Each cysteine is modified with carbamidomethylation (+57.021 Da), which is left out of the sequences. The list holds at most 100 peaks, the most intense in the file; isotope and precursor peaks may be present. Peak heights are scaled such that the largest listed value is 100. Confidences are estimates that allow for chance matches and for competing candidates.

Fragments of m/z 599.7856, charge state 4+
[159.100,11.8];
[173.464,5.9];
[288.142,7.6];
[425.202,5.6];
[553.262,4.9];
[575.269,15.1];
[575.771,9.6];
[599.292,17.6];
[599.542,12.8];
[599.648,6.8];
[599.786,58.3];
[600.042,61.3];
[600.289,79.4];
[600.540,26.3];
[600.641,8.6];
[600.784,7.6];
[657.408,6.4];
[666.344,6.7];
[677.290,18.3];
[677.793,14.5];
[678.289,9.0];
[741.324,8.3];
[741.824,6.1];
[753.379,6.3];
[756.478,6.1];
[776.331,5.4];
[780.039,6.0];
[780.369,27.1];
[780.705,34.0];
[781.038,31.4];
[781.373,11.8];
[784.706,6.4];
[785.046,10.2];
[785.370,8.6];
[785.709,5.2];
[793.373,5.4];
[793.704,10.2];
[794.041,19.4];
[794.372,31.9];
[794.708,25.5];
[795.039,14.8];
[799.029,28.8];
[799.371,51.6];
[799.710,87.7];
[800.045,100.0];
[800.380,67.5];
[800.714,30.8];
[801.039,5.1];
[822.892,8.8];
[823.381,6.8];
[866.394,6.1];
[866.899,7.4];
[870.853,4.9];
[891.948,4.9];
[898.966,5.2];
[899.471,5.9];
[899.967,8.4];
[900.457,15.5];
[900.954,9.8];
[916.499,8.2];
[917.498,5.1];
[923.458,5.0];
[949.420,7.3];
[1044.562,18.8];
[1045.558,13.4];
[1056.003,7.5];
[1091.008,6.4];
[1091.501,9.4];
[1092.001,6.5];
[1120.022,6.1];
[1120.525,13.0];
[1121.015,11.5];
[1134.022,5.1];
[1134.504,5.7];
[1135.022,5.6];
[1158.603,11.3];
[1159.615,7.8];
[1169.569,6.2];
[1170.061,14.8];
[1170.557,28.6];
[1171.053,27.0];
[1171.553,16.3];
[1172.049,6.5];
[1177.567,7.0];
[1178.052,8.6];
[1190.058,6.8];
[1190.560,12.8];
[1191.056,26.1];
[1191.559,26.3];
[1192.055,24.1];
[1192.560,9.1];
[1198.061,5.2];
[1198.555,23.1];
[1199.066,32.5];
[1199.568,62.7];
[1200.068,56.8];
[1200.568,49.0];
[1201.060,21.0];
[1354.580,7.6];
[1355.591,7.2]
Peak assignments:
  600.289 p^4+2i
  600.042 p^4+i
  599.786 p^4
  600.540 p^4+3i
  1044.562 c9
  677.290 z10^2
  677.793 z10^2+i
  1045.558 c9+i
  1120.525 c18^2+i
  159.100 z1
  1158.603 c10
  678.289 z10^2+2i
  822.892 c13^2
  741.324 z11^2
  916.499 c8
  1159.615 c10+i
  1354.580 z10+1
  288.142 z2
  866.899 c14^2+i
  1355.591 z10+1+i
  666.344 z5
  657.408 c6
  753.379 z6
  741.824 z11^2+i
  756.478 c7
  1120.022 c18^2
  866.394 c14^2
  425.202 z3
  917.498 c8+i
  1134.022 z18^2
  553.262 z4
Best match: ISSPVRVCQNCYYSLQHER
Estimated probability: 0.99
PTMs: only the fixed ones; Elemental formula: C101H158N32O32S2; Calculated mass: 2395.1161 Da; Intensity explained: 26%; Source protein: WD repeat and FYVE domain-containing protein 3 (Wdfy3, Q6VNB8); Species: Mus musculus; Observed mass: 2395.113 Da

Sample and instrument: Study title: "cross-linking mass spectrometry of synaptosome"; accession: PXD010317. The biological source of the sample is Mus musculus. Digestion of the proteins employed trypsin. The peptide ions were fragmented by ETD; the mass spectrometer was LTQ Orbitrap Elite.